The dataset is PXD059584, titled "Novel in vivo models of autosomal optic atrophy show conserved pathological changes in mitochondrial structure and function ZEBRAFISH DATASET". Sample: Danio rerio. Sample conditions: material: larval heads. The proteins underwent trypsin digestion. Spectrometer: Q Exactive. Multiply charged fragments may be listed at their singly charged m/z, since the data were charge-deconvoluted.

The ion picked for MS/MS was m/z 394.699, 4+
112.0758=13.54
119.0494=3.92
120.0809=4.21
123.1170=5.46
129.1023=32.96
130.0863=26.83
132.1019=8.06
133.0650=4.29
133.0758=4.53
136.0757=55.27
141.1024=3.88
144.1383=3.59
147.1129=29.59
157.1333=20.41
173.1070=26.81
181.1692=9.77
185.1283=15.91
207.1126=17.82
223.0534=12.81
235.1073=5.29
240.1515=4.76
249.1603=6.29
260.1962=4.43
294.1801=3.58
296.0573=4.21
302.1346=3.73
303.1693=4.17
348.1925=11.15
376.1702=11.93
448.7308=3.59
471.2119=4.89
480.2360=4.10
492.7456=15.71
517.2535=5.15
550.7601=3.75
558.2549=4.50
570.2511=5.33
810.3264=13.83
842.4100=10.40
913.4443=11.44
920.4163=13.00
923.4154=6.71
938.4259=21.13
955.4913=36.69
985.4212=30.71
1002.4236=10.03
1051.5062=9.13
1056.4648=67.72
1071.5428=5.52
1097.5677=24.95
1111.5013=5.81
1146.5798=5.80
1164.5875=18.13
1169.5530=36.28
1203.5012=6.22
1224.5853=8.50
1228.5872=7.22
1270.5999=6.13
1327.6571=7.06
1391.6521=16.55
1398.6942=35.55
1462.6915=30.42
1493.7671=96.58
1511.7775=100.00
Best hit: IAYLLGLNSADM[Oxidation]LK + a calcium ion in place of two protons (+37.947 Da) (site open)
ID confidence: highly likely, 90%
Ion assignments: 129.1023 y1-H2O | 130.0863 y1-NH3 | 136.0757 Imm-Y | 147.1129 y1 | 157.1333 a2 | 185.1283 b2 | 260.1962 y2 | 348.1925 b3 | 558.2549 y10++ | 938.4259 y9-CH4SO | 1002.4236 y9 | 1051.5062 y10-CH4SO | 1164.5875 y11-CH4SO | 1169.5530 b11 | 1228.5872 y11 | 1327.6571 y12-CH4SO | 1391.6521 y12 | 1398.6942 y13-CH4SO | 1462.6915 y13